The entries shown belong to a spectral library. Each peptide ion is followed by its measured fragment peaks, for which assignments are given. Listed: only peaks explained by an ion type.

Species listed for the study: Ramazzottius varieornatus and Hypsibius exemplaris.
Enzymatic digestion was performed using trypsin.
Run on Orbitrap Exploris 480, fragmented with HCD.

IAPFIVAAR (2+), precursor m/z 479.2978
m_z=773.467; i=66; label=y7
m_z=676.413; i=71; label=y6
m_z=529.346; i=100; label=y5
m_z=416.262; i=59; label=y4
m_z=387.238; i=81; label=y7²⁺
m_z=358.212; i=11; label=int. PFI
m_z=317.193; i=12; label=y3
m_z=245.129; i=59; label=int. PF
m_z=217.134; i=64; label=int. PF-CO
m_z=185.128; i=16; label=b2
m_z=175.118; i=15; label=y1
m_z=169.097; i=8; label=int. AP
m_z=157.134; i=33; label=a2
Reliability: near certain